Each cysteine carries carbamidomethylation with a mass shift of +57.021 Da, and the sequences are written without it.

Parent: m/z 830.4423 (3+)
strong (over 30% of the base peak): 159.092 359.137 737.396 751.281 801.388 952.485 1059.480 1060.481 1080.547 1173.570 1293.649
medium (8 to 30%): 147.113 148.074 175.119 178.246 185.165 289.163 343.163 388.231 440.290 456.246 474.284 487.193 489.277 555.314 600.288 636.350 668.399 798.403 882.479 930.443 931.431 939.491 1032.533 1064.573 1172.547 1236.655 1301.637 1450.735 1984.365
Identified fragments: y9 (1080.547); y8 (952.485); y12 (1293.649); y6 (737.396); b7 (668.399); int DGAV (343.163); y5 (636.350); y1 (175.119); y4 (489.277); b6 (555.314); a2 (185.165); y2 (289.163); b5 (456.246); y3 (388.231)
ID: VLDGAVLVLCGVGGVQSQTFTVNR
Estimated confidence: secure
Modified residues: only the fixed ones; Chemical formula: C108H181N31O34S; Mass error: -2.3 ppm; Bond coverage: 12 of 23; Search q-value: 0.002; Protein's organism: Caenorhabditis elegans; Neutral mass: 2488.305 Da
Likely co-fragmented peptide: DGWQIEEPDDWLR, 2+, precursor 829.88. Ions: b3 (359.137); y3 (474.284); b4 (487.193); y6 (801.388); y8 (1059.480)

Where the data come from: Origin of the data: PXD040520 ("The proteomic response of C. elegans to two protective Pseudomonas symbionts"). The biological material was derived from Caenorhabditis elegans. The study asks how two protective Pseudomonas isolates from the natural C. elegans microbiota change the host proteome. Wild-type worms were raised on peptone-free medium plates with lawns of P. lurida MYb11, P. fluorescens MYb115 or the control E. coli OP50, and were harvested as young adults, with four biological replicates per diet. About 1,500 worms per replicate were lysed with SDS/guanidinium buffer, sonicated with glass beads, reduced, alkylated and digested by SP3. Label-free DDA HCD nanoLC-MS/MS used a 2 h gradient on a 50 cm C18 column with an Orbitrap Fusion Lumos. Conditions of this sample: material: whole body; genotype: wild type; treatment: Escherichia coli OP50 (control); time: 12 h post L4 (young adult); medium: peptone-free medium plates. Digest: trypsin. The peptide ions were fragmented by HCD; the mass spectrometer was Orbitrap Fusion Lumos.